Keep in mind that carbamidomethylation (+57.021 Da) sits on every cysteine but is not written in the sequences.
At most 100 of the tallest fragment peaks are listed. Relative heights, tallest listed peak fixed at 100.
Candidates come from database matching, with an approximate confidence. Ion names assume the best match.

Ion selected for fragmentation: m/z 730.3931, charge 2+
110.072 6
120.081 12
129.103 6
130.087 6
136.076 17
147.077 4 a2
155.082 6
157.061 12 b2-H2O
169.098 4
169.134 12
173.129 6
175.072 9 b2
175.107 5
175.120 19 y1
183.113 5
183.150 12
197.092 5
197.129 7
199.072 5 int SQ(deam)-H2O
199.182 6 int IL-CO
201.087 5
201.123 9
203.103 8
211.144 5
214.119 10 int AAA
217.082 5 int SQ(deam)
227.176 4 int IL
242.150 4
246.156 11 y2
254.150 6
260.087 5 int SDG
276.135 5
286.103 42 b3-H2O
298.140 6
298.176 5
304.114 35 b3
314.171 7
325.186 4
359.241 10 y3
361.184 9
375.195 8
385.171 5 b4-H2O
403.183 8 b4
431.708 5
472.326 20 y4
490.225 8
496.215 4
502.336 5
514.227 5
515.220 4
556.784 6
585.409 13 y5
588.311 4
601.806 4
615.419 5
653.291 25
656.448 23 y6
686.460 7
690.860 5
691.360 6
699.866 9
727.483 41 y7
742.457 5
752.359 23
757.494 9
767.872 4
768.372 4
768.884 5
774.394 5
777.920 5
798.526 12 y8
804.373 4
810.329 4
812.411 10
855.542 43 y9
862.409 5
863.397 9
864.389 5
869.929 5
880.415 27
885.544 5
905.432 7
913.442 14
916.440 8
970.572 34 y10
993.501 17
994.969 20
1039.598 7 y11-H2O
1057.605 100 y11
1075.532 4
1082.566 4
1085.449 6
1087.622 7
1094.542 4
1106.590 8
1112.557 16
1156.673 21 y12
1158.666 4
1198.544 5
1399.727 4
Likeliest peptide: SSQ(deam)VSDGAAAILLAR - high
Mods: deamidation on Q3 | Molecular formula: C61H106N18O23 | Theoretical neutral mass: 1458.7678 Da | Mass error: +2.6 ppm | Matched intensity: 48% | Backbone bonds with an ion: 13 of 14 | Protein: 3-ketoacyl-CoA thiolase, peroxisomal (ACAA1, P09110) | Location: 275-289 | Measured neutral mass: 1458.772 Da | Residues the ladder does not order: none

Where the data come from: The sample under study is from Homo sapiens. Which fragmentation method? HCD.